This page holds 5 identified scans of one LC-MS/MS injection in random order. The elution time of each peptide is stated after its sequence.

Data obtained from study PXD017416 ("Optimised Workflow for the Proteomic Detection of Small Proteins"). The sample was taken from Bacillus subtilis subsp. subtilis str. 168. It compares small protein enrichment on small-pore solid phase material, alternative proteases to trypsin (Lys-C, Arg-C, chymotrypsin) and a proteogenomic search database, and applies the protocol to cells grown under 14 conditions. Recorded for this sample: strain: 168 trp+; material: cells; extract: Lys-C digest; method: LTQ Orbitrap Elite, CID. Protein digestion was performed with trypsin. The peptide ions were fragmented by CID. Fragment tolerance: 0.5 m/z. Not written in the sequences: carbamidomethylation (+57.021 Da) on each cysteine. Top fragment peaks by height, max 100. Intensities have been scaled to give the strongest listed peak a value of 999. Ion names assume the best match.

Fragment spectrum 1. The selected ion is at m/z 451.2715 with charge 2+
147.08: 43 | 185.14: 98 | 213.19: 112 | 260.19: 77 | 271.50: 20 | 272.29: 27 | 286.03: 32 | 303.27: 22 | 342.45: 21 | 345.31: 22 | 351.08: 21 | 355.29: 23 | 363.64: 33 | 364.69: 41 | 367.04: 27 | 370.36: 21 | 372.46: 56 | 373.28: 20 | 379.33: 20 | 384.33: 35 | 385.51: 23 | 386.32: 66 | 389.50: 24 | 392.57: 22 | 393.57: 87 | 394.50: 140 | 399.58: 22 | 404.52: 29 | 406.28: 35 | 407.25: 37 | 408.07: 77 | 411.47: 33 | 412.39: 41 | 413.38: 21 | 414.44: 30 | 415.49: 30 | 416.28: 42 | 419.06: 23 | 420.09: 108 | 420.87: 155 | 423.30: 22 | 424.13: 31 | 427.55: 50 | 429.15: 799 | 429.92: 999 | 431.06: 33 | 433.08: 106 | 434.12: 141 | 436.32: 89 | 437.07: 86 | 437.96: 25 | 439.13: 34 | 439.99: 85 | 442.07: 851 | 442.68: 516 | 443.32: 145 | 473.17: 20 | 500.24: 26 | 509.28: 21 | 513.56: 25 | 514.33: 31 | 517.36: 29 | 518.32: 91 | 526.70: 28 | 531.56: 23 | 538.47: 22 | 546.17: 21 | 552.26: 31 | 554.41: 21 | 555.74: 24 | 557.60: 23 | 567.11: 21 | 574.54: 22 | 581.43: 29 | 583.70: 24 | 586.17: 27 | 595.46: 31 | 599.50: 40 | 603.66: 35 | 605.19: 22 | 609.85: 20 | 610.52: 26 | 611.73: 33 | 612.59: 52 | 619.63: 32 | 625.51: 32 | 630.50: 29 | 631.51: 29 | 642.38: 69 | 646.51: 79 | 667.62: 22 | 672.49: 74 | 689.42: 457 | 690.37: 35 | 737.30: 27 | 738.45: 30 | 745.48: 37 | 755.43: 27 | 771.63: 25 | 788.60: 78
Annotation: y1 at 147.08; a2 at 185.14; b2 at 213.19; y2 at 260.19; b3 at 384.33; precursor-18^2 at 442.07; y4 at 518.32; b5 at 642.38; y5 at 689.42; y5 iso1 at 690.37; b6-17 at 738.45; b6 at 755.43
ID: IVK(+43.01)EEIK
Certainty: 90%
RT (min): 31.3

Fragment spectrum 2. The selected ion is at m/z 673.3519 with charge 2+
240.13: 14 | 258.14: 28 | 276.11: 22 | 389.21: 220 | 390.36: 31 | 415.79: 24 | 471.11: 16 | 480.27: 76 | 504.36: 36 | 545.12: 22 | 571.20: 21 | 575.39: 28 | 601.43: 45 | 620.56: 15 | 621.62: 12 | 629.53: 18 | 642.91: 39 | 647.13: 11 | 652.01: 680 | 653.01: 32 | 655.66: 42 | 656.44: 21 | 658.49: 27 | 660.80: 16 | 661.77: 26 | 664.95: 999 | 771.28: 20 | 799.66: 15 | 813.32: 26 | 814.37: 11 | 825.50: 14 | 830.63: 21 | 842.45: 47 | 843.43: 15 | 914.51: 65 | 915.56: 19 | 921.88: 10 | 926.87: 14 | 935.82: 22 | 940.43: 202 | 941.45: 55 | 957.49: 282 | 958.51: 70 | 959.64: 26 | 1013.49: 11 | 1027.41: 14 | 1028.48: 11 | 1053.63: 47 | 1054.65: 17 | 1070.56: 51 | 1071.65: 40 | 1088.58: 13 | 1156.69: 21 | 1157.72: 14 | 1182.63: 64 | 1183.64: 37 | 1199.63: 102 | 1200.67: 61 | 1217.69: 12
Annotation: y2 at 276.11; y3 at 389.21; y3 iso1 at 390.36; y7^2 at 415.79; y8^2 at 480.27; y4 at 504.36; y5 at 575.39; y10^2 at 601.43; b6 at 771.28; y7 at 830.63; b7 at 842.45; b7 iso1 at 843.43; b8-17 at 940.43; b8 at 957.49; b8 iso1 at 958.51; b9-17 at 1053.63; b9-17 iso1 at 1054.65; b10-17 at 1182.63; b10 at 1199.63; b10 iso1 at 1200.67
ID: (+43.01)-TLEERVADLEK
Certainty: 90%
RT (min): 88.5

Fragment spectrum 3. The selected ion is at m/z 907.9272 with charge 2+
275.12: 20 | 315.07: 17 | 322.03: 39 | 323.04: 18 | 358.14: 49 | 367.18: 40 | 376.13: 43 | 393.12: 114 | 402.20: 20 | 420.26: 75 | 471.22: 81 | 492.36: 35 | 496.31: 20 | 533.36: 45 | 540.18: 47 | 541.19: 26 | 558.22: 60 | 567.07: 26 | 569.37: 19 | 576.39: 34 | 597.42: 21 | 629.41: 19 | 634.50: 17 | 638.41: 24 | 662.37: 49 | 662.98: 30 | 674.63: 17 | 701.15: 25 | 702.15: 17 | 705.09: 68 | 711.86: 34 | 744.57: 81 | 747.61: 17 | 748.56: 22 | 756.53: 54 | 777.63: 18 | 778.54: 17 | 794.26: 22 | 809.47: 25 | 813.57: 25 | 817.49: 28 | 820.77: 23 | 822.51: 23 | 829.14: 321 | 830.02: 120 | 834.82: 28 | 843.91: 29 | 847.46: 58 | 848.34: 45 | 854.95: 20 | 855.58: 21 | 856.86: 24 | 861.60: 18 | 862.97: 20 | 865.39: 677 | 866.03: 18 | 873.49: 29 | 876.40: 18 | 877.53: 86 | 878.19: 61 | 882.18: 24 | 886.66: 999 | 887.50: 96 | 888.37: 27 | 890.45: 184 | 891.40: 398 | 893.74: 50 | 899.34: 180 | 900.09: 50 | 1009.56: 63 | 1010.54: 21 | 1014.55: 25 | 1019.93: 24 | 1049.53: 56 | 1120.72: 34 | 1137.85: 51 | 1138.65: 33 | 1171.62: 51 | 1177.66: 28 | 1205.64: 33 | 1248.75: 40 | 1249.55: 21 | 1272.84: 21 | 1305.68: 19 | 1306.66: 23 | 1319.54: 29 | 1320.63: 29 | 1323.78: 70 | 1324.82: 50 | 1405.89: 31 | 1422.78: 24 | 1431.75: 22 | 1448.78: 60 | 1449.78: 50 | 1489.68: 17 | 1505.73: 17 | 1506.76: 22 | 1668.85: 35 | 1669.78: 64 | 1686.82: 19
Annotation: b2 at 322.03; y3 at 367.18; b3 at 393.12; b4 at 492.36; y4 at 496.31; y6 at 638.41; b13-18^2 at 744.57; y7-18 at 748.56; y14^2 at 829.14; a7 at 865.39; precursor-18^2 at 899.34; y9 at 1009.56; y9 iso1 at 1010.54; b8 at 1049.53; b9 at 1177.66; b10 at 1248.75; b10 iso1 at 1249.55; y11-17 at 1306.66; y11 at 1323.78; y11 iso1 at 1324.82; y12 at 1422.78; b12-17 at 1431.75; b12 at 1448.78; b12 iso1 at 1449.78; b13 at 1505.73; b14 at 1668.85
ID: (+43.01)-DYAVWQSRQAAEGYK
Certainty: 85%
RT (min): 71.7

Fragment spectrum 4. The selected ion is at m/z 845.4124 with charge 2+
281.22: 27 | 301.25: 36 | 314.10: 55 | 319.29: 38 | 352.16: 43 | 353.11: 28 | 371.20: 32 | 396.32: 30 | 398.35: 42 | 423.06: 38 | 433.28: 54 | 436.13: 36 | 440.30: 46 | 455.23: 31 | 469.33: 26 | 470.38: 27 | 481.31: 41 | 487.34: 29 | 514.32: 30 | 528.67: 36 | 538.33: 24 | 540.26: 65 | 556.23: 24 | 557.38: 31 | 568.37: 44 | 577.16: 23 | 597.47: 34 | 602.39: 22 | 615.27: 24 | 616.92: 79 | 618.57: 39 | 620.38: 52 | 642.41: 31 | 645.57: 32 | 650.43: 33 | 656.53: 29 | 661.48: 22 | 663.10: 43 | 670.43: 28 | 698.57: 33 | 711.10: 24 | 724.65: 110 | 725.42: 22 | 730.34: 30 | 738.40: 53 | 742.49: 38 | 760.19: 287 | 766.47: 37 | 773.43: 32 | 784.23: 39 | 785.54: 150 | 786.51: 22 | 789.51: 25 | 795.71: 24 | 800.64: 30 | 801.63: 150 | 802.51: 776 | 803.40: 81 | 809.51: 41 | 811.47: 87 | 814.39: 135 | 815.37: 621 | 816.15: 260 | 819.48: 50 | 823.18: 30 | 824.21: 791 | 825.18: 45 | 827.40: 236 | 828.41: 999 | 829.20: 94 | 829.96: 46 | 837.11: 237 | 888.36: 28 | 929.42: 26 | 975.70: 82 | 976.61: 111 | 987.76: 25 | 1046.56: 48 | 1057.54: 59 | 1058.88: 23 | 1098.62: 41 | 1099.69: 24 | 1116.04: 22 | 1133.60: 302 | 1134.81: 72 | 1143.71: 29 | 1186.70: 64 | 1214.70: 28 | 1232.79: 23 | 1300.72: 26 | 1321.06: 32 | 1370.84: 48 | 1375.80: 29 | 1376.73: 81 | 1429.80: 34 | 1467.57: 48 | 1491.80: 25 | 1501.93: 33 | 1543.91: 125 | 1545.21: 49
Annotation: b4 at 371.20; b5-18 at 440.30; y4-17 at 487.34; b6-17 at 540.26; b6 at 557.38; y14^2 at 724.65; y15^2 at 760.19; b9-17 at 785.54; b9-17 iso1 at 786.51; y6 at 789.51; b9 at 802.51; b9 iso1 at 803.40; y8 at 975.70; y9 at 1046.56; b11 at 1057.54; y10 at 1133.60; b12 at 1186.70; y11-18 at 1214.70; y11 at 1232.79; b13 at 1300.72; y13 at 1376.73; y14-18 at 1429.80; y15-17 at 1501.93; b15 at 1543.91
ID: (+43.01)-QAAGSVSASVRENQDK
Certainty: 90%
RT (min): 32.0

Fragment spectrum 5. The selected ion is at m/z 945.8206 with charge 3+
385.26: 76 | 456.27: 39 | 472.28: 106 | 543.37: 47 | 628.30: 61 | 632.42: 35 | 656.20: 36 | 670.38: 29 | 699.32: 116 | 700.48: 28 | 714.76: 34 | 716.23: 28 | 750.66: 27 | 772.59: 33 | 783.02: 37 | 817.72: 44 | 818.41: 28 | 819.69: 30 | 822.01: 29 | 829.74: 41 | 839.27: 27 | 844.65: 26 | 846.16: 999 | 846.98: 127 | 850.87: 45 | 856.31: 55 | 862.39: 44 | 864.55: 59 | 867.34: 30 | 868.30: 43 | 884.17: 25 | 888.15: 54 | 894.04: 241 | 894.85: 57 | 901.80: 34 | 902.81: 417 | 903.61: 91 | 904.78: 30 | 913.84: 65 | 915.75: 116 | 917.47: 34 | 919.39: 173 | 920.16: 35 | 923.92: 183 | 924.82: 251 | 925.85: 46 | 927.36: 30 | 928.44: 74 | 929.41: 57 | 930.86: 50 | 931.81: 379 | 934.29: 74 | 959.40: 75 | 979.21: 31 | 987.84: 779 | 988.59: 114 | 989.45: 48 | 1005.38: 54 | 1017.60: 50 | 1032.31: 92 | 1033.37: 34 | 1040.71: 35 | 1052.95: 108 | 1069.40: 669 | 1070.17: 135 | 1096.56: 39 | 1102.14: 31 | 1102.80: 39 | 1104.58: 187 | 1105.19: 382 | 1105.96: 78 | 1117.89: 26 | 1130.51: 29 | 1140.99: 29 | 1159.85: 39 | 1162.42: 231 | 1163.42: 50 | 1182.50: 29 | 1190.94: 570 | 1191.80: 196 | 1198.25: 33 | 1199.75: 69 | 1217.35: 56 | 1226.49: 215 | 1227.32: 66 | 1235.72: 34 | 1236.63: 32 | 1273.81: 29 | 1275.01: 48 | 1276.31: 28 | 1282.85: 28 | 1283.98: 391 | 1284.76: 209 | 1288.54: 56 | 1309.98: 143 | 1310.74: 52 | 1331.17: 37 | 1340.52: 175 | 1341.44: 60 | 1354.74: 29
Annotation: b3 at 385.26; b4 at 456.27; b6 at 628.30; b7 at 699.32; b7 iso1 at 700.48; y15^2 at 846.16; b8 at 862.39; y7 at 864.55; y16^2 at 902.81; b9 at 919.39; y18^2 at 987.84; b10 at 1032.31; b10 iso1 at 1033.37; y19^2 at 1069.40; y20^2 at 1104.58; y21^2 at 1162.42; y22^2 at 1190.94; y23^2 at 1226.49; y24^2 at 1283.98; b24^2 at 1309.98; y25^2 at 1340.52
ID: (+43.01)-IIDAGDAYGLIPCGLGARDTLRFEAK
Certainty: 90%
RT (min): 139.1